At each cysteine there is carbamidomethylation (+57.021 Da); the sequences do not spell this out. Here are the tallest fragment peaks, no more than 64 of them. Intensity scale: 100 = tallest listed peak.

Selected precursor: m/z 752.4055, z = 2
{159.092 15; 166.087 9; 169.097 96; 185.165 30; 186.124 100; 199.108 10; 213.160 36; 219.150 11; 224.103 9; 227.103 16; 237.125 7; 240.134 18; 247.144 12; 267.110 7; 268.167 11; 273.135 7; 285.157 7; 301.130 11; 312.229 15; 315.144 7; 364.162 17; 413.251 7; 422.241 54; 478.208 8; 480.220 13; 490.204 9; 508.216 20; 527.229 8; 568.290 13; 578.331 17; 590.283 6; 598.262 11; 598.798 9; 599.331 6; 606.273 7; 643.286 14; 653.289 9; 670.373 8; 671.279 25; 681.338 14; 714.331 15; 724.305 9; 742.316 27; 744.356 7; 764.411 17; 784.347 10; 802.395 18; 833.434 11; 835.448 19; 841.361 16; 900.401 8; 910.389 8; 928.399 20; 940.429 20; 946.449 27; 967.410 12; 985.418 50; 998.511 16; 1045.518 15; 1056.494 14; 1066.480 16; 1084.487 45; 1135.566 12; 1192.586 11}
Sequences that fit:
  IVVFVGSPVNTDEK (90%)
Molecular formula: C68H110N16O22
Matched intensity: 14%
Bond coverage: 6 of 13
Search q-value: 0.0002
Taxon: Bombyx mori
Order not shown by the fragments: I1-V2, G6-S7, P8-V9, N10-K14
Peak assignments:
- a2, 185.165
- b2, 213.160
- b3, 312.229
- y5, 606.273
- y7, 802.395
- y9, 946.449
- y10, 1045.518
- y11, 1192.586

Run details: The specimen is from Bombyx mori. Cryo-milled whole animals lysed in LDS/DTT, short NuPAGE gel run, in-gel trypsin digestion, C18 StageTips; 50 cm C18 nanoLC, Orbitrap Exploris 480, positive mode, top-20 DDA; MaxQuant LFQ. Proteins were cut into peptides with trypsin. Tandem mass spectra were obtained on Orbitrap Exploris 480 by means of HCD fragmentation.